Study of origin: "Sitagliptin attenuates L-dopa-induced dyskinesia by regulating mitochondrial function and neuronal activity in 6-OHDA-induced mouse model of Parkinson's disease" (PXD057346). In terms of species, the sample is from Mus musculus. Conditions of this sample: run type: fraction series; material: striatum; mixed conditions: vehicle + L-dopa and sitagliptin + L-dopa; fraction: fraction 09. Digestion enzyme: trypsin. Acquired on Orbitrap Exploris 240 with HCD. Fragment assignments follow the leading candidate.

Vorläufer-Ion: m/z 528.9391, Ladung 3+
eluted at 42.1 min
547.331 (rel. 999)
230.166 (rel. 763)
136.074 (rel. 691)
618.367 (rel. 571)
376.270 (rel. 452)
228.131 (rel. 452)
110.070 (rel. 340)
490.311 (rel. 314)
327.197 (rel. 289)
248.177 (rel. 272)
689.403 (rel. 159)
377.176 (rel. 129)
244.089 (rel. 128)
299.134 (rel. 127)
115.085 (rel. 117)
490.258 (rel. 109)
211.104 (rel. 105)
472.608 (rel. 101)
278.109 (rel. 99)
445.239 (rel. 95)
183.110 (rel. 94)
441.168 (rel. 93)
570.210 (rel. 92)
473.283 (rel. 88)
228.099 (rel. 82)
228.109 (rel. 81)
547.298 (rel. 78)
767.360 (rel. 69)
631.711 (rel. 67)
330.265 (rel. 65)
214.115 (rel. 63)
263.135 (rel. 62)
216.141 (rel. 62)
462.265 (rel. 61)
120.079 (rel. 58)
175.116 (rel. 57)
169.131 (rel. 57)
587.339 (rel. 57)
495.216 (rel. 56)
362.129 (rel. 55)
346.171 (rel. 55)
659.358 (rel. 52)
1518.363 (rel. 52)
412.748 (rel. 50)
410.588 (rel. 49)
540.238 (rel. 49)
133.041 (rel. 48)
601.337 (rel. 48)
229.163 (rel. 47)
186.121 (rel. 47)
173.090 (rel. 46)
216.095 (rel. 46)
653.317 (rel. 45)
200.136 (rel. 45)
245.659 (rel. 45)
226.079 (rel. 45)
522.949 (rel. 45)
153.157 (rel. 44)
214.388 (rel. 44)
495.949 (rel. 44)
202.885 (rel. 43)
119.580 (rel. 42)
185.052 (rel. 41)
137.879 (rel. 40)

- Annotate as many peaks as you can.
  y(1) +K(+229.16)	376.270
y(2) +N	490.311
y(2)^2+	245.659
y(3) +G	547.331
y(4) +A	618.367
y(5) +A	689.403
b(2) +IN	228.131
b(3) +V	327.197
b(4) +Y	490.258
b(5) +Y	653.317
b(6) +N	767.360
y(2)-NH3	473.283
y(4)-NH3	601.337
b(2)-NH3	211.104
a(2)	200.136
a(4)	462.265
internal NV-CO	186.121
internal NV	214.115
internal NE-CO	216.095
internal NE-H2O	226.079
internal NE	244.089
internal VY	263.135
internal YN	278.109
internal NVY	377.176
internal YYN	441.168
internal NVYY	540.238
internal YYNE	570.210
imm(Y)	136.074
intact tag	230.166

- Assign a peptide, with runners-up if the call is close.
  {"INVYYNEAAGNK(+229.16)": "very strong"}

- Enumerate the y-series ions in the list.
  y1, y2, y3, y4 and y5.

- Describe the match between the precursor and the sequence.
  The theoretical m/z is 528.9455, which gives an error of -12.1 ppm.

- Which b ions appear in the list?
  b2, b3, b4, b5 and b6.